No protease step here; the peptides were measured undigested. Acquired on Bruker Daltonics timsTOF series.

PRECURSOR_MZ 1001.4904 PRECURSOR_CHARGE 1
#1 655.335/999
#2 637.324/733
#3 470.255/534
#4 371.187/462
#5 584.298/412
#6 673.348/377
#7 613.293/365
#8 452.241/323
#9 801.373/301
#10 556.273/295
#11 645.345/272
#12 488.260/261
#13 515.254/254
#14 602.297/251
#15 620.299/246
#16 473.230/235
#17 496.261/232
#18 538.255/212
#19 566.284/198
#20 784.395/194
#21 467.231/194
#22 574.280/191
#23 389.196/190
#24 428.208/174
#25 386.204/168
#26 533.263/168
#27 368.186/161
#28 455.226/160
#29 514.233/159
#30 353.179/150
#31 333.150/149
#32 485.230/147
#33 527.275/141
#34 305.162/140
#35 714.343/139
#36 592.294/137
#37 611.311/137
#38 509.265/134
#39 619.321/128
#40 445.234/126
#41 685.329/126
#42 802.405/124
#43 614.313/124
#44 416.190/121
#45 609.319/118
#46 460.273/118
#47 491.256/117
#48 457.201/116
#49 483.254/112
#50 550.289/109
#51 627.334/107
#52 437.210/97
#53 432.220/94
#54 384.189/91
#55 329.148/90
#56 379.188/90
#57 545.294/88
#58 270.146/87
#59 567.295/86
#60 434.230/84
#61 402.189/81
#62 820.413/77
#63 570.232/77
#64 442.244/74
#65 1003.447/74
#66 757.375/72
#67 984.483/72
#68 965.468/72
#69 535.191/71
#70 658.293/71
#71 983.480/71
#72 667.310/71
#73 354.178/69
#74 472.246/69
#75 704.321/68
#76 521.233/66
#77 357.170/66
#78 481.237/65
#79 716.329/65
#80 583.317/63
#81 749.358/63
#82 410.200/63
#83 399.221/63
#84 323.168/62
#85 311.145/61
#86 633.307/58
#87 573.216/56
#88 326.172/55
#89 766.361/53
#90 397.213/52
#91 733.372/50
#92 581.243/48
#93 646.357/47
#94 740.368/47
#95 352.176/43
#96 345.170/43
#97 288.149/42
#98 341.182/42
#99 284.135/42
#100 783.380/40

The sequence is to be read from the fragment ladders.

The neutral mass of the precursor (m/z 1001.4904, 1+) is 1000.483 Da.

Reading from the C-terminal end, the y series starts at water plus a proton (19.018):
y2 329.148: +310.130 = a mass that would fit F + Y
y? 457.201: +128.053 = a mass that would fit Q, or A + G
y? 514.233: +57.032 = G
y? 613.293: +99.060 = V
y? 714.343: +101.050 = T
y? 801.373: +87.030 = S
Whole peptide (MH+) minus the last y ion: 200.12 = a mass that would fit L/I + S, or T + V

b ladder, starting at 1.007 for a proton, read from the N-terminus:
b? 288.149: +287.142 = a mass that would fit M + R, or T + W
b? 389.196: +101.047 = T
b? 488.260: +99.064 = V
b? 545.294: +57.034 = G
b? 602.297: +57.003 = G
b? 673.348: +71.051 = A
b? 820.413: +147.065 = F
From: last b ion; to: whole peptide (MH+ - H2O); difference: 163.07 = Y

Sequence with mass gaps: [200.12]STVGGAFY.

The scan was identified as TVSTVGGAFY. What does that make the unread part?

Gap 200.12 -> TV (200.116)
The peptide's calculated mass is 1000.487 Da.

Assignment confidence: 99%
Annotation:
- y2 +FY, 329.15
- y4 +GA, 457.20
- y5 +G, 514.23
- y6 +V, 613.29
- y7 +T, 714.34
- y8 +S, 801.37
- b3 +TVS, 288.15
- b4 +T, 389.20
- b5 +V, 488.26
- b6 +G, 545.29
- b7 +G, 602.30
- b8 +A, 673.35
- b9 +F, 820.41
- y8-H2O, 783.38
- b5-H2O, 470.26
- b6-H2O, 527.28
- b7-H2O, 584.30
- b8-H2O, 655.34
- b9-H2O, 802.41
- a5, 460.27
- a8, 645.35
- precursor-H2O, 983.48
- precursor-NH3, 984.48
- internal-GGAF, 333.15
- internal-STVG, 345.17
- a8 isotope, 646.36